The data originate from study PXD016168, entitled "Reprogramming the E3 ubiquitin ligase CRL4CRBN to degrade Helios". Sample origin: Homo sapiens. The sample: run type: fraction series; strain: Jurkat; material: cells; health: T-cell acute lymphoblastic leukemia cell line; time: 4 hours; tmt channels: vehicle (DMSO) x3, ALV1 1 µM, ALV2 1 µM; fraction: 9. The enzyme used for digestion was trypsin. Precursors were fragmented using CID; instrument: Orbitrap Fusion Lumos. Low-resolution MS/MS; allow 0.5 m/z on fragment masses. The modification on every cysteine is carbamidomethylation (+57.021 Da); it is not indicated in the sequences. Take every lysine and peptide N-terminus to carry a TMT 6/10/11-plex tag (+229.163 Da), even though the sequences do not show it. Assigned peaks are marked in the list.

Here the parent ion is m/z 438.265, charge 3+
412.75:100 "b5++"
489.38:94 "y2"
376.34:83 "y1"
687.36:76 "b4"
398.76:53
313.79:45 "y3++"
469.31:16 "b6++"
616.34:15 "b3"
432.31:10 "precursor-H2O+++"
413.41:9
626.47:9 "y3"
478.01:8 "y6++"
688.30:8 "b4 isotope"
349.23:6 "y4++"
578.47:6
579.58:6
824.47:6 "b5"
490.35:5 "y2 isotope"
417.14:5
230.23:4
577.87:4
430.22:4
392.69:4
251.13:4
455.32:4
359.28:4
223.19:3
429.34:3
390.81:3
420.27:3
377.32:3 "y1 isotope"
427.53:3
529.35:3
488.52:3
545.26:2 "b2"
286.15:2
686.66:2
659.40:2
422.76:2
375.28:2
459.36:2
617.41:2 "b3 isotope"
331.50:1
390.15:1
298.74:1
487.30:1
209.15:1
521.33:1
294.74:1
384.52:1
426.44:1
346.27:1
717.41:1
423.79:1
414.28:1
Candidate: EWAAHIK (firm)
Modifications: only the fixed ones; Protein: tRNA dimethylallyltransferase (TRIT1, Q9H3H1); Position in protein: 409-415; Organism: Homo sapiens; Neutral mass: 1311.773 Da